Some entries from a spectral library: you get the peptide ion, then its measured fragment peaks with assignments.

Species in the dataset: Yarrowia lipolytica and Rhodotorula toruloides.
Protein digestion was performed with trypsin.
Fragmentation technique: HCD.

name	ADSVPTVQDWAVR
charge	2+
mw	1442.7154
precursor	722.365
# Mass	rel_int	Annotation
119.059	24
119.067	16
120.080	24
129.102	21
136.075	27
147.113	25
159.113	27
171.112	26	int(AV)
175.119	39	y1
178.317	54
178.333	16
185.164	84
187.071	45	b2
199.107	25	int(PT)
213.159	66
249.126	17
256.093	184	b3-H2O
274.103	169	b3
279.913	16
280.163	20
327.167	88
345.177	47
345.223	25	y3
355.162	91	b4-H2O
487.286	30
527.773	22	y9-NH3 2+
531.306	38	y4
536.283	448	y9 2+
542.277	26
597.790	31
640.387	31
646.332	19	y5
774.389	109	y6
873.456	53	y7
950.378	21
974.505	71	y8
1048.516	22
1066.506	32
1071.556	999	y9
1194.585	47
Est. probability: 0.99